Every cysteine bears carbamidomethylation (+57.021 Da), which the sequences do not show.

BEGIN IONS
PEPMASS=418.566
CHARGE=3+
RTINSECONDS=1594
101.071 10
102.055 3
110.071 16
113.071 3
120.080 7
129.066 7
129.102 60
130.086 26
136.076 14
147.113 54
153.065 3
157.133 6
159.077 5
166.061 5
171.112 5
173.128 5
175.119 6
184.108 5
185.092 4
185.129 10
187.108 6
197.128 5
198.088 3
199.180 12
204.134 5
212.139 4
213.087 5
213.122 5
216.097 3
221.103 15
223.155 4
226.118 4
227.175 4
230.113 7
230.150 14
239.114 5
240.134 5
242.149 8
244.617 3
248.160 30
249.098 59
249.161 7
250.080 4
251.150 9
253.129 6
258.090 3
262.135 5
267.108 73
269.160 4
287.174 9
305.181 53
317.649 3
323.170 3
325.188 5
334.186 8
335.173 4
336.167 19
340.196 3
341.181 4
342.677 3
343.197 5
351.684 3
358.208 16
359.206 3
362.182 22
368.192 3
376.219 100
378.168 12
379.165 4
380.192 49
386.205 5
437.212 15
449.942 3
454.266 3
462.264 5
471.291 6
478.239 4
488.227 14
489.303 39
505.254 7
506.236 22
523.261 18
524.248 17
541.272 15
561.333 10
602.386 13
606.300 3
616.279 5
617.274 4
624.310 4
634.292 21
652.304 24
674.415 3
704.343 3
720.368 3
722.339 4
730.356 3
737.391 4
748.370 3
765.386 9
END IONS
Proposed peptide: EHLGSQLIAGTK
ID confidence: high, 99%
PTMs: none
Matched intensity: 73%
Bond coverage: 10 of 11
Peak assignments: 101.071: immonium Q, 102.055: a_1, 110.071: immonium H, 129.066: int(AG), 129.102: y_1-H2O, 130.086: y_1-NH3, 147.113: y_1, 157.133: int(IA-CO), 159.077: int(GT), 171.112: int(LG), 185.129: int(IA), 198.088: int(SQ-H2O), 199.180: int(LI-CO), 216.097: int(SQ), 223.155: int(HL-CO), 227.175: int(LI), 230.113: int(AGT), 230.150: y_2-H2O, 239.114: a_2, 242.149: int(QL), 248.160: y_2, 249.098: b_2-H2O, 251.150: int(HL), 267.108: b_2, 287.174: y_3-H2O, 305.181: y_3, 317.649: b_6-H2O(2+), 343.197: int(IAGT), 358.208: y_4-H2O, 362.182: b_3-H2O, 376.219: y_4, 380.192: b_3, 386.205: int(LGSQ), 437.212: b_4, 471.291: y_5-H2O, 489.303: y_5, 506.236: b_5-H2O, 524.248: b_5, 602.386: y_6, 624.310: a_6, 634.292: b_6-H2O, 652.304: b_6, 737.391: a_7, 765.386: b_7

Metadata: Sample conditions: run type: standard. The spectra were recorded with HCD fragmentation. Material: synthetic peptides.